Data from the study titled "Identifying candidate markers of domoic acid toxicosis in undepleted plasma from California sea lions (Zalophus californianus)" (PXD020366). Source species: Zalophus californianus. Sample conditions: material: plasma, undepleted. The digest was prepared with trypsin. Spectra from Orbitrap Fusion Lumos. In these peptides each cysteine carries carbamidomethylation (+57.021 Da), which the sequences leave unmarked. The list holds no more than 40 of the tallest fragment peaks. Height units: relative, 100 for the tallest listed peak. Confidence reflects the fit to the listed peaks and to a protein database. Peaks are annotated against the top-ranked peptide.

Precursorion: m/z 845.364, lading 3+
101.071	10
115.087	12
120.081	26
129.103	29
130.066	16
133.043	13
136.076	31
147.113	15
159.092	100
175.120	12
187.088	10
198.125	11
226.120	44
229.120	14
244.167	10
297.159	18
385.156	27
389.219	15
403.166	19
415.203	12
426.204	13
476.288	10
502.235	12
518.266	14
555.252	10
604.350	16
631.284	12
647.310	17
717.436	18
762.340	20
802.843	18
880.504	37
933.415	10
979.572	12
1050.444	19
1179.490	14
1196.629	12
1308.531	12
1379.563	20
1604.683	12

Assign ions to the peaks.
147.11 (y1 +K), 389.22 (y3 +NQ), 518.27 (y4 +E), 647.31 (y5 +E), 762.34 (y6 +D), 1050.44 (y8 +CQ), 1179.49 (y9 +E), 1308.53 (y10 +E), 1379.56 (y11 +A), 1604.68 (y13 +PQ), 802.84 (y13++), 403.17 (b3 +DTW), 502.24 (b4 +V), 631.28 (b5 +E), 129.10 (y1-H2O), 385.16 (b3-H2O), 297.16 (int(PQA)), 415.20 (int(WVE)), 426.20 (int(PQAE)), 555.25 (int(PQAEE)), 101.07 (imm(Q)), 159.09 (imm(W))

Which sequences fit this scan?
DTWVELWPQAEECQDEENQK [99%]

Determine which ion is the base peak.
m/z 159.092 is identified as imm(W), representing the immonium ion of tryptophan.

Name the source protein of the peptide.
Complement C3 (C3, A0A6J2C6Z1), residues 1623 to 1642.

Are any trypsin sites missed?
Zero missed sites.

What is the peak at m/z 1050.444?
That peak, m/z 1050.444, is y8: the last 8 residues (CQDEENQK), charge 1+.